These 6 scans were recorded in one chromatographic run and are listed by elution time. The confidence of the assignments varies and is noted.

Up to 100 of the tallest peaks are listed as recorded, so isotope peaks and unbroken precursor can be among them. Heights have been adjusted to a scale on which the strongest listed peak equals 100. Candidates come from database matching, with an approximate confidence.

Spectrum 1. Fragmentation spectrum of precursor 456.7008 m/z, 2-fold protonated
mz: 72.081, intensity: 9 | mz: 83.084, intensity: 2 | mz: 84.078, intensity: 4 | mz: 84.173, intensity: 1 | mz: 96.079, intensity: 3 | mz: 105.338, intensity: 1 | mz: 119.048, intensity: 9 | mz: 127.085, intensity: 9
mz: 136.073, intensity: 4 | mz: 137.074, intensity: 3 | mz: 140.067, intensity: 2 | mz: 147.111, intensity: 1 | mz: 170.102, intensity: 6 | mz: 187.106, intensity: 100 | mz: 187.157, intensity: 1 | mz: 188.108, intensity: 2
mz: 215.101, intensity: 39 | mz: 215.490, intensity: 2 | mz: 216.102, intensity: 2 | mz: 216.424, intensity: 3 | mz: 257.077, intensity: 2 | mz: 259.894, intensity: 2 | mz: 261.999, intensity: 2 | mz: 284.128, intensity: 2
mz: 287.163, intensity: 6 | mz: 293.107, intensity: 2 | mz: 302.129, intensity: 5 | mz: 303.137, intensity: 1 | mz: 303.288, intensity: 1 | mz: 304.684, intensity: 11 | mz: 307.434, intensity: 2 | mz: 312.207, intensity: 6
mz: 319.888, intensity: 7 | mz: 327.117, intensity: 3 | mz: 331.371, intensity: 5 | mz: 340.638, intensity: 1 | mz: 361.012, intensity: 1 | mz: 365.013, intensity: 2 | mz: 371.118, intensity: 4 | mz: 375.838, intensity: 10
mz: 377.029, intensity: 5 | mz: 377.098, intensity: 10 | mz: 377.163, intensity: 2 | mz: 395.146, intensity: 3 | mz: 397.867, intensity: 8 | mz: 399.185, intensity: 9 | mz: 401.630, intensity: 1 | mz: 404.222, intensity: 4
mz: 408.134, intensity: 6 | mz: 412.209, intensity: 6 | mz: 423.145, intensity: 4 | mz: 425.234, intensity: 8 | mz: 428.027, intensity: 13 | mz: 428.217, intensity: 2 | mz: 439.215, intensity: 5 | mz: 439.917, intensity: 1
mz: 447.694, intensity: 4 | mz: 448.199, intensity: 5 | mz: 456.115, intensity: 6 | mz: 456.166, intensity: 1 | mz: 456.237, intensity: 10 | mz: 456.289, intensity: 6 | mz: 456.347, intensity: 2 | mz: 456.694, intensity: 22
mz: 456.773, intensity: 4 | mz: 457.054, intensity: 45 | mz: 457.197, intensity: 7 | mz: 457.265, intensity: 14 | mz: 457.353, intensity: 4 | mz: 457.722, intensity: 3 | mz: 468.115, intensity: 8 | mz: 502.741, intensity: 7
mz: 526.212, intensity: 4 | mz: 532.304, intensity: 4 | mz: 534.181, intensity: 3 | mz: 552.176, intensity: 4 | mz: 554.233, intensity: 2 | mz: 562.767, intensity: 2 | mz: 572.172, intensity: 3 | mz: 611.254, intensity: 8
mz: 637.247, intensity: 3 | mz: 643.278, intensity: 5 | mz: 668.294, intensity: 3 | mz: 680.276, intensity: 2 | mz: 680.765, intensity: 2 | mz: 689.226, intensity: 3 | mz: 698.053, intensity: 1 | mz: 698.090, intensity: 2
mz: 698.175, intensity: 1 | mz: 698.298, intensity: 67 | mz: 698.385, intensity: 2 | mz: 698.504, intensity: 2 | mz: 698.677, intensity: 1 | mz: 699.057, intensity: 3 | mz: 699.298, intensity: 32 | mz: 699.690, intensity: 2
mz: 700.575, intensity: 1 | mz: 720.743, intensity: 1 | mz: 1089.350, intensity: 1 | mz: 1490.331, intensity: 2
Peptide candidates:
- DVSGDYEK	0.65
Precursor neutral mass: 911.387 Da
What each peak is: immonium V = 72.081 | immonium Y = 136.073 | y1 = 147.111 | a2 = 187.106 | a2 iso1 = 188.108 | b2 = 215.101 | b2 iso1 = 216.102 | b3 = 302.129 | y7++ = 399.185 | internal DYE = 408.134 | internal SGDY = 423.145 | y3 = 439.215 | precursor-H2O++ = 447.694 | precursor++ = 456.694 | precursor++ iso1 = 457.197 | y5 = 611.254 | b6 = 637.247 | y6-H2O = 680.276 | y6 = 698.298

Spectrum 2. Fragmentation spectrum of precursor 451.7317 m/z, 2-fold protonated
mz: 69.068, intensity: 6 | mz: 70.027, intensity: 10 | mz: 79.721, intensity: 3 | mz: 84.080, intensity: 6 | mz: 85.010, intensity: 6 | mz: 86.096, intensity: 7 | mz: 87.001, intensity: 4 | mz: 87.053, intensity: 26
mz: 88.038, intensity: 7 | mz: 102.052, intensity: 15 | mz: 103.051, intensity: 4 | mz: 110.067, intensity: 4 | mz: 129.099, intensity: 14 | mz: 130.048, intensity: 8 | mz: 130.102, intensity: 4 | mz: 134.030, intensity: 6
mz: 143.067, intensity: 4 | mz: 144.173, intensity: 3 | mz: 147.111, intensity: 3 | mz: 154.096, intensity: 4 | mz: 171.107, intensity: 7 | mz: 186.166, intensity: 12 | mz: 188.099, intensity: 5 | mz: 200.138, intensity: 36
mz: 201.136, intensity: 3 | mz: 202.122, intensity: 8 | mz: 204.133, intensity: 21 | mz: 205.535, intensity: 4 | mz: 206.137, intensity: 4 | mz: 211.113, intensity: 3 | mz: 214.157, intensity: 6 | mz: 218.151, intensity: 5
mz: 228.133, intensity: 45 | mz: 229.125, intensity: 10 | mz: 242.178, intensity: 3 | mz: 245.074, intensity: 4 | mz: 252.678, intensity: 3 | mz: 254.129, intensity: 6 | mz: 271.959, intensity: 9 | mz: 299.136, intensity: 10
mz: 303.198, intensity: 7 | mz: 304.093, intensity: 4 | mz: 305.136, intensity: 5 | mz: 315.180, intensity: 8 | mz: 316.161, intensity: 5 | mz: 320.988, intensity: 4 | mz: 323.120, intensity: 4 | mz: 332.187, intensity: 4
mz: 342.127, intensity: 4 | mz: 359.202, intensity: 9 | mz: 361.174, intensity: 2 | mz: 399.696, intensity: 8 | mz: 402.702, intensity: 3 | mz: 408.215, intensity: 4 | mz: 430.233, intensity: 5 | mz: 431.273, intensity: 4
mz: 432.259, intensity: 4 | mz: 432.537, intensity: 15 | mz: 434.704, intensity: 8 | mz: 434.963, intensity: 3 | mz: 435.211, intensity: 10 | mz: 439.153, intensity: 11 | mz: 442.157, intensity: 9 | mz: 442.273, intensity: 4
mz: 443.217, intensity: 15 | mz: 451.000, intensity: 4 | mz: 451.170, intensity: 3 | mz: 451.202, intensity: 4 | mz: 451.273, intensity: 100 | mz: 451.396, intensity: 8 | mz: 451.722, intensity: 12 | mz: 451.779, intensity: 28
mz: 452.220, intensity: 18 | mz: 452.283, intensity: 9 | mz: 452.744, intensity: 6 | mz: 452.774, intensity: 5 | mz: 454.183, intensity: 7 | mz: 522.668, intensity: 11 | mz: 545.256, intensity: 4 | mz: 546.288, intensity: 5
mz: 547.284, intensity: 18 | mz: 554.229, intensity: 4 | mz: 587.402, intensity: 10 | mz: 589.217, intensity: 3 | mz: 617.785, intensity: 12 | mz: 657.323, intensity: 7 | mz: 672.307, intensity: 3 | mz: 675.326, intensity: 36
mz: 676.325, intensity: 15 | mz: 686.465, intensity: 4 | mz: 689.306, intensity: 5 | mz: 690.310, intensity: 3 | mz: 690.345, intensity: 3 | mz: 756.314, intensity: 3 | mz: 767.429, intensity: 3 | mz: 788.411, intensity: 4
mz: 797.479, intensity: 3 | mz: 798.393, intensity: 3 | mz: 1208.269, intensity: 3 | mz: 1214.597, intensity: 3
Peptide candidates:
- NIEDVQGK	0.99
Protein match: Ubiquitin receptor RAD23 (L484_004410, W9SKK2)
Precursor neutral mass: 901.449 Da
Order not fixed by the main ion series: D4-V5
What each peak is: immonium K-NH3 = 84.080 | immonium L/I = 86.096 | immonium D = 88.038 | y1 = 147.111 | a2 = 200.138 | y2 = 204.133 | b2 = 228.133 | y3 = 332.187 | precursor-NH3++ = 443.217 | b4-H2O = 454.183 | y5 = 546.288 | y6-H2O = 657.323 | y6 = 675.326 | y6 iso1 = 676.325 | y7 = 788.411

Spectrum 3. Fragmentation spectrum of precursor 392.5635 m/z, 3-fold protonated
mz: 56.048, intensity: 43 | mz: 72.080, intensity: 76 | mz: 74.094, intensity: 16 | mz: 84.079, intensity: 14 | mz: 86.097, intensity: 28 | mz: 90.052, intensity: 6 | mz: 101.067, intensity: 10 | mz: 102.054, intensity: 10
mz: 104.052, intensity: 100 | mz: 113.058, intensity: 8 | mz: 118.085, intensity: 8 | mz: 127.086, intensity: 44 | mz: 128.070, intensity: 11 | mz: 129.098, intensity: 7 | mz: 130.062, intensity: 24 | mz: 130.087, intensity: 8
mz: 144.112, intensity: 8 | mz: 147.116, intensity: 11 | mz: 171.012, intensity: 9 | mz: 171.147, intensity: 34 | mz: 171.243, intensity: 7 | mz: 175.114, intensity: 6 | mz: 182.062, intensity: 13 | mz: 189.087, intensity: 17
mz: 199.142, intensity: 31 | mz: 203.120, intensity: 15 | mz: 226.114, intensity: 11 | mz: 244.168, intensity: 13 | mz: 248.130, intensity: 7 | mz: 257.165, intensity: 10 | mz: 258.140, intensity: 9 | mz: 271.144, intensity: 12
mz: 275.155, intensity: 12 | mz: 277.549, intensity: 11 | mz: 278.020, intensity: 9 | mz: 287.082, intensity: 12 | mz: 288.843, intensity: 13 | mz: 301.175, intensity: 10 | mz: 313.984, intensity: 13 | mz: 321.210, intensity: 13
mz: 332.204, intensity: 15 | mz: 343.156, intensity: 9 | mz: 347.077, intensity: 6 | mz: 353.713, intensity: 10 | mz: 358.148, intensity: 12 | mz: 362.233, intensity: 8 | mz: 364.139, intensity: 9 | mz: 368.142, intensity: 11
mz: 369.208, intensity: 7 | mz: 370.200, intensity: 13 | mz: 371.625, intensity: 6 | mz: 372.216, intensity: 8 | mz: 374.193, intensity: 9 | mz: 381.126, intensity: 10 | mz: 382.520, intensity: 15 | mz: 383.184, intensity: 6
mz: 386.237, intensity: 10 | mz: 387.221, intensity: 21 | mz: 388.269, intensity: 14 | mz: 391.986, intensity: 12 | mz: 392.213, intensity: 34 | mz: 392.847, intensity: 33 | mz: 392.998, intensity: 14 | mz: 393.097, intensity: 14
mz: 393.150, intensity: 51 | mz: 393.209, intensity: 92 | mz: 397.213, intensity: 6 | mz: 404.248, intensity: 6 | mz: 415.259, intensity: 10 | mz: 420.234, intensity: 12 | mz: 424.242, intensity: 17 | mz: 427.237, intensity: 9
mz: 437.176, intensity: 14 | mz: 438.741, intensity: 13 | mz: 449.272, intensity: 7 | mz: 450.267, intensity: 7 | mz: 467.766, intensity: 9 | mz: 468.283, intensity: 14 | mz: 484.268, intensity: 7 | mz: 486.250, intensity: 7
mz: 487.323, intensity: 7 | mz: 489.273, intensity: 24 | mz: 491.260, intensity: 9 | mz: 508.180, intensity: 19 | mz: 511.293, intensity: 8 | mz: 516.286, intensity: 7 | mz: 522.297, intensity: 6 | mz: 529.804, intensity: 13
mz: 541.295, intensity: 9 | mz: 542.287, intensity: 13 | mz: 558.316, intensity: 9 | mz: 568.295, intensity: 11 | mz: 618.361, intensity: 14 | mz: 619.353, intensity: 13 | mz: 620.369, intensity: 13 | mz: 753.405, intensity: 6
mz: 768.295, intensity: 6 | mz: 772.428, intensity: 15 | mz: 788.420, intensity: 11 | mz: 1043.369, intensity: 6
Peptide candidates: no confident match
Precursor neutral mass: 1174.669 Da

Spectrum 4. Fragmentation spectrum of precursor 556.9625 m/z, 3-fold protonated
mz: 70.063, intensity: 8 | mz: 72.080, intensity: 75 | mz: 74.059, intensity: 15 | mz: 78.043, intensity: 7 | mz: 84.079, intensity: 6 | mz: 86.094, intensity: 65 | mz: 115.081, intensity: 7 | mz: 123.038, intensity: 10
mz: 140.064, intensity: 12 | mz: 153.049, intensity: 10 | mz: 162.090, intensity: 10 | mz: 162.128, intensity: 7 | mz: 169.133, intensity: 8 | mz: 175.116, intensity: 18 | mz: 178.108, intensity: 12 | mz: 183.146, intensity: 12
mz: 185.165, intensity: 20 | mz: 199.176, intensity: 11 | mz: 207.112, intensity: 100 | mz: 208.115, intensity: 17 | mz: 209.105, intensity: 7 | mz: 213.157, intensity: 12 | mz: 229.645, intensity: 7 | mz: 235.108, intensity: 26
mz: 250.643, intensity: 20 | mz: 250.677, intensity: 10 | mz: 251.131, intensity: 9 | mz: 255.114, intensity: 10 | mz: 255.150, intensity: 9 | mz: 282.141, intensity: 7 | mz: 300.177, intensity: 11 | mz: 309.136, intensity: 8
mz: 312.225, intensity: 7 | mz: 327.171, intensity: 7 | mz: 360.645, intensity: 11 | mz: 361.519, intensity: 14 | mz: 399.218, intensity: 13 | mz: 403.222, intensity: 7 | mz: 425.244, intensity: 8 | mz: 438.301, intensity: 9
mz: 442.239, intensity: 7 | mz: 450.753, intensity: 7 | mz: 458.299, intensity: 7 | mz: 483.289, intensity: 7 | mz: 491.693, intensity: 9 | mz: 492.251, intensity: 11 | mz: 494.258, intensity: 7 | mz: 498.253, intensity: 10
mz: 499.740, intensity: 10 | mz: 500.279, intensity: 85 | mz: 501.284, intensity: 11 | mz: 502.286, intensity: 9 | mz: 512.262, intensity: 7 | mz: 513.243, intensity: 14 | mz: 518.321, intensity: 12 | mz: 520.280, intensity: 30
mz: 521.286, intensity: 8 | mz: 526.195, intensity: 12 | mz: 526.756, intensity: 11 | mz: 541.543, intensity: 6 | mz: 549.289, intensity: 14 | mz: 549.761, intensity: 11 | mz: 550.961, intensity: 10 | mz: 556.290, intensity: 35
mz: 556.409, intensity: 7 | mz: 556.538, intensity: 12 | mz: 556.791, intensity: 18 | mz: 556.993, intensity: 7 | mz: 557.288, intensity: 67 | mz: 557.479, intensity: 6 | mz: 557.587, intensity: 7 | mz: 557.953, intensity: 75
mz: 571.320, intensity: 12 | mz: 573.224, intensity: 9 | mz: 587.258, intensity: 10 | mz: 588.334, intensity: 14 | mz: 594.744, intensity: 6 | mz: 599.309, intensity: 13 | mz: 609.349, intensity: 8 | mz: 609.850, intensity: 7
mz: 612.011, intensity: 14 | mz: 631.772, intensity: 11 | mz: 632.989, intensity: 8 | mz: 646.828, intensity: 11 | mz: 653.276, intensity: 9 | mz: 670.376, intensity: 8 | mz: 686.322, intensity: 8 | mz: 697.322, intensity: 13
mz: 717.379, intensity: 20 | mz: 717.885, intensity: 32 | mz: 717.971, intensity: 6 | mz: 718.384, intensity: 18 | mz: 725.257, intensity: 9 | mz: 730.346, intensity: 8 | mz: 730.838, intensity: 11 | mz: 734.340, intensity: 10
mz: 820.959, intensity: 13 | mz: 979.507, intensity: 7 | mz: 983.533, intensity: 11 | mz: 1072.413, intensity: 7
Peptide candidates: none found
Precursor neutral mass: 1667.866 Da

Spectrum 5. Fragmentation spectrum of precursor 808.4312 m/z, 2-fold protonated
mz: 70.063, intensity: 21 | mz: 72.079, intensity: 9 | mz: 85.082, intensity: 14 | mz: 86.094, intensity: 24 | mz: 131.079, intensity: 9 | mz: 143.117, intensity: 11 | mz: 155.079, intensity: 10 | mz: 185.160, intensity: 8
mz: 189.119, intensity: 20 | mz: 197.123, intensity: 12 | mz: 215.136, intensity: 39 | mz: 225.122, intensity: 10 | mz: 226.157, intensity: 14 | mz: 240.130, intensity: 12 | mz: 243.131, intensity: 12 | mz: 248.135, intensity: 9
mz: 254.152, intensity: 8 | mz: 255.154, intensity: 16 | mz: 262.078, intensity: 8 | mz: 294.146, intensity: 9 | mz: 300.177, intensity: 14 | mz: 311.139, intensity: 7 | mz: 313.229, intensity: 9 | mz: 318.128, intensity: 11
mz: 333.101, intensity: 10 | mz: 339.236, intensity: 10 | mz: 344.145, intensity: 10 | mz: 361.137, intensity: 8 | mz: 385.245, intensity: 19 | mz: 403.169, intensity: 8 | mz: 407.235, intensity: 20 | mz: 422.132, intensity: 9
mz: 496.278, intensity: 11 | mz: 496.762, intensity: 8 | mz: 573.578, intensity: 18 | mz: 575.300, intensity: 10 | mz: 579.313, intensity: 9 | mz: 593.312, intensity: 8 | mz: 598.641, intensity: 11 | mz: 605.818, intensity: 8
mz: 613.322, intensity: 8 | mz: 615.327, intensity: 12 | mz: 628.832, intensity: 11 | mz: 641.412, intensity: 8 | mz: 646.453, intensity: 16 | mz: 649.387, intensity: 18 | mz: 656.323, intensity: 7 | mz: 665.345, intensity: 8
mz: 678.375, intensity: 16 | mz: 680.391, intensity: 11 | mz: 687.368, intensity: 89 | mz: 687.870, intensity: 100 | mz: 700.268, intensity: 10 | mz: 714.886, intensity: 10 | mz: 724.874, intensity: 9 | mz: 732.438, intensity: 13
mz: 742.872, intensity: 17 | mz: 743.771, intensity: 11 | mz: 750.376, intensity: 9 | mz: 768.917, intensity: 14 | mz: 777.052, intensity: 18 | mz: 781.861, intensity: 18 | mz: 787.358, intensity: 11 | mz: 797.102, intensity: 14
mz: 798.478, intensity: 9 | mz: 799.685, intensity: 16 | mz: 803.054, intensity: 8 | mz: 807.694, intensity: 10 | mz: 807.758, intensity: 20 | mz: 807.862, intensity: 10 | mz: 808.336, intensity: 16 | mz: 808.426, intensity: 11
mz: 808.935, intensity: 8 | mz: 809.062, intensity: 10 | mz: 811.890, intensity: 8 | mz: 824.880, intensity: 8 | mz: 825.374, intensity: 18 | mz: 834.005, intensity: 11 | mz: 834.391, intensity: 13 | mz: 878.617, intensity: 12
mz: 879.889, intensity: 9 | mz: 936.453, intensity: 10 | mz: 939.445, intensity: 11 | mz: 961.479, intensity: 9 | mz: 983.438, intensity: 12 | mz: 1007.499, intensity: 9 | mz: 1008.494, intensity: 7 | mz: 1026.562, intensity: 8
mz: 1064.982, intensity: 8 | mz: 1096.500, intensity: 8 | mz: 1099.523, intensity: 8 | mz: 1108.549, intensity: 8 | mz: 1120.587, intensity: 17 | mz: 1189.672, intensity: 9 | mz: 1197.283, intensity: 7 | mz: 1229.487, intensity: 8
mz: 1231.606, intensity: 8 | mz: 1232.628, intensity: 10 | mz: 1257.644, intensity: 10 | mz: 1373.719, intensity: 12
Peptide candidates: unknown
Precursor neutral mass: 1614.848 Da

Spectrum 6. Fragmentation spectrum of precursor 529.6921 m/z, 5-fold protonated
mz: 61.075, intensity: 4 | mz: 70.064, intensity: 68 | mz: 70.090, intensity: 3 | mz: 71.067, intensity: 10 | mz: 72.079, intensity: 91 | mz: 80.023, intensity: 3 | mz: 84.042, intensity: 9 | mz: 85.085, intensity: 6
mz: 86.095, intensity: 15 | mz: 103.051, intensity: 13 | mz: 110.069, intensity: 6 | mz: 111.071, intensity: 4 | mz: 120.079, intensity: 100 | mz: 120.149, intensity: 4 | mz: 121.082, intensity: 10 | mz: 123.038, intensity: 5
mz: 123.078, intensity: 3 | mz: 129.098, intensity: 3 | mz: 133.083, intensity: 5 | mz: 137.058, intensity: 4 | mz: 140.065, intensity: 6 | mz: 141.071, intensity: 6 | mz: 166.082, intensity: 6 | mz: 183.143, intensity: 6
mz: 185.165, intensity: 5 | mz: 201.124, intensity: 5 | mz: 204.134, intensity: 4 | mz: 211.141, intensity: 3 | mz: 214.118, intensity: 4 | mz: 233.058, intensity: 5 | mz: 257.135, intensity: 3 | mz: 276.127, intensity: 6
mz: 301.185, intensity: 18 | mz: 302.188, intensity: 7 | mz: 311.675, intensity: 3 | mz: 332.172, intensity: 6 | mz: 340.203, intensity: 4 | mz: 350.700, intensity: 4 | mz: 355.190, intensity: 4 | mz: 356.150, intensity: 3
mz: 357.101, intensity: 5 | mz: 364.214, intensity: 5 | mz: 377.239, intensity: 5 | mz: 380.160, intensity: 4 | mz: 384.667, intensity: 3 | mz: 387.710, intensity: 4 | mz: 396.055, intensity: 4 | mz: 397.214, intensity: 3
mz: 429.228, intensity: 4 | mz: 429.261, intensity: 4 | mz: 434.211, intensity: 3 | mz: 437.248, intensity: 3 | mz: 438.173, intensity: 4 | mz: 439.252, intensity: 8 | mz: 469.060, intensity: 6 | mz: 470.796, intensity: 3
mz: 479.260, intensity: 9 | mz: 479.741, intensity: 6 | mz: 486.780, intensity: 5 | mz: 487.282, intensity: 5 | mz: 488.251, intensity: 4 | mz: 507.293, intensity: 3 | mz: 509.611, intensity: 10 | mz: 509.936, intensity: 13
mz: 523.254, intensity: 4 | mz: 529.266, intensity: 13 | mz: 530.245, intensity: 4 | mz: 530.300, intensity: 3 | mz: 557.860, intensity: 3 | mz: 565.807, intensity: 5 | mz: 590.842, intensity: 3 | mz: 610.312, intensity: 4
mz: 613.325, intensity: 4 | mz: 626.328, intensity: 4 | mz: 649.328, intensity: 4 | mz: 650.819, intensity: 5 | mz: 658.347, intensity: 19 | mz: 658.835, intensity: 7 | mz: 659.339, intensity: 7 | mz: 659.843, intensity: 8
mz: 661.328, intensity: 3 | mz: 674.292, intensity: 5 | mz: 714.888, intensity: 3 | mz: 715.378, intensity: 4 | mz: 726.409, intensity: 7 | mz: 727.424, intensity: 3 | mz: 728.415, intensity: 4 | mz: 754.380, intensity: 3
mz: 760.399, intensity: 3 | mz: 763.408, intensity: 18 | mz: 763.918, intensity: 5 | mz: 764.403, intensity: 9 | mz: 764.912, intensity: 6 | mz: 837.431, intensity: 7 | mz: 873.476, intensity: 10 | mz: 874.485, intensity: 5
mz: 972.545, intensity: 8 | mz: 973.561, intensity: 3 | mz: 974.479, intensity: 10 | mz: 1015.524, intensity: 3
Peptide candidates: none found
Precursor neutral mass: 2643.424 Da

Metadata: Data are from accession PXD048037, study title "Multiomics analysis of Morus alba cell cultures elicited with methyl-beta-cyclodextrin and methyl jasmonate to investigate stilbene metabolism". Organism of origin: Morus alba. Proteolysis: trypsin. Spectra were recorded on 6550 iFunnel Q-TOF LC/MS using CID fragmentation.